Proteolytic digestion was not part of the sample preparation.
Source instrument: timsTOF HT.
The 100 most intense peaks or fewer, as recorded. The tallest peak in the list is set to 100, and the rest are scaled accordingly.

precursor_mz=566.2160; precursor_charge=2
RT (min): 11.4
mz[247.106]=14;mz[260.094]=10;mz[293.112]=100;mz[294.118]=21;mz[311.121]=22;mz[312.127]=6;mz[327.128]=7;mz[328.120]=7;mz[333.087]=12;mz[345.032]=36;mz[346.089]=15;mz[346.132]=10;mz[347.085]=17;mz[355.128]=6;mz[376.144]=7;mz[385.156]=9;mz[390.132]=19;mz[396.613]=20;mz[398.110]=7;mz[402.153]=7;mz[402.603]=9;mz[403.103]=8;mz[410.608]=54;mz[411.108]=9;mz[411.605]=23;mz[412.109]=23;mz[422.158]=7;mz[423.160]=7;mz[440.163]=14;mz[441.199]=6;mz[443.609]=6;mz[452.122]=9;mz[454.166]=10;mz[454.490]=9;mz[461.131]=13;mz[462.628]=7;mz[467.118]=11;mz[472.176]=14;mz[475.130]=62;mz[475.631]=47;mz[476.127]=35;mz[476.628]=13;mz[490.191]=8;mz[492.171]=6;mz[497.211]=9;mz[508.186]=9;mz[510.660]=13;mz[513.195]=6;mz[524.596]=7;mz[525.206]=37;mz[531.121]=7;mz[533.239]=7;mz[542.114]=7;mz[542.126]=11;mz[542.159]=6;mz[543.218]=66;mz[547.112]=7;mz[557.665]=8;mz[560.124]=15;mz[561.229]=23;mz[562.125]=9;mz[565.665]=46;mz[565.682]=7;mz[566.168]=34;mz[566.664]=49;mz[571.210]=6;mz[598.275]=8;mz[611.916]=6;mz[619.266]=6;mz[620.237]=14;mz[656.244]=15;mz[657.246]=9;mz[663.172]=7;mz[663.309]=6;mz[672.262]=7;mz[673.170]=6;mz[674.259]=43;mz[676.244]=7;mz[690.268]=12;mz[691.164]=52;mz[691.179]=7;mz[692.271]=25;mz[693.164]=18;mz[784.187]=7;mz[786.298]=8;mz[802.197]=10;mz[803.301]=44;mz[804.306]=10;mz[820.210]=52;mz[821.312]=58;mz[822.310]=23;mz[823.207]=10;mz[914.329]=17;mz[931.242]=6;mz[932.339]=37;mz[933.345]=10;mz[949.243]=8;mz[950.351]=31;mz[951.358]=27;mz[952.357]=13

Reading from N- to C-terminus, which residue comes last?
Tyrosine, symbol Y.

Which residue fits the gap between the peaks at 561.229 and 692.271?
Subtraction gives 131.042, which matches the residue mass of methionine (M) (131.040).

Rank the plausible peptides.
GGSGSGSAMEEY (secure)

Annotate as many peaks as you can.
* 293.112 = y2-18
* 543.218 = b8-18
* 821.312 = b10
* 803.301 = b10-18
* 674.259 = b9-18
* 932.339 = b11-18
* 950.351 = b11
* 951.358 = b11 13C
* 692.271 = b9
* 822.310 = b10 13C
* 561.229 = b8
* 311.121 = y2
* 294.118 = y2-18 13C
* 390.132 = int MEE
* 440.163 = y3
* 472.176 = b7-18
* 952.357 = b11 13C2
* 804.306 = b10-18 13C
* 346.132 = b5
* 933.345 = b11-18 13C
* 490.191 = b7
* 786.298 = y7
* 422.158 = y3-18
* 328.120 = b5-18
* 312.127 = y2 13C
* 571.210 = y4

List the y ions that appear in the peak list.
y2, y3, y4 and y7.

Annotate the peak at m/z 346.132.
It is b5 at m/z 346.132: the first 5 residues (GGSGS), charge 1+.

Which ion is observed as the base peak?
Ion: y2-18. m/z: 293.112. Corresponds to the last 2 residues (EY), charge 1+ after loss of water.